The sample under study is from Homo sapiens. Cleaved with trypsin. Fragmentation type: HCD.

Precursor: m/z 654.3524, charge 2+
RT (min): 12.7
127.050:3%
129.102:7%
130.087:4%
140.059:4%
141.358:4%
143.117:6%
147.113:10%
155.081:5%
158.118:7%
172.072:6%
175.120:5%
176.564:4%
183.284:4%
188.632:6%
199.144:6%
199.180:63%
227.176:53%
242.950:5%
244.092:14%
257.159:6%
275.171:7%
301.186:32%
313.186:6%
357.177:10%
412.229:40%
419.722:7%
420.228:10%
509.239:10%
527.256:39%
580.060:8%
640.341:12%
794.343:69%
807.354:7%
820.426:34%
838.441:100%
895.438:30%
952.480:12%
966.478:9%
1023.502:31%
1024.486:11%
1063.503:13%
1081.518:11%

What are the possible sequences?
1) LLENPTIN[+0.9840]HQK (confidence 0.99)

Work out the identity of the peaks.
129.102  y1-H2O
130.087  y1-NH3
147.113  y1
199.180  a2
227.176  b2
244.092  EN internal
257.159  y2-H2O
275.171  y2
357.177  LEN internal
412.229  y3
419.722  y7 2+
527.256  y4
640.341  y5
820.426  y7-H2O
838.441  y7
952.480  y8
1081.518  y9

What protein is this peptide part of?
Condensin complex subunit 1 (NCAPD2, Q15021), residues 205 to 215.

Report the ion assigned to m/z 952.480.
The ion observed at m/z 952.480 is y8. It represents the last 8 residues (NPTINHQK), charge 1+.

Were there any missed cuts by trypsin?
No.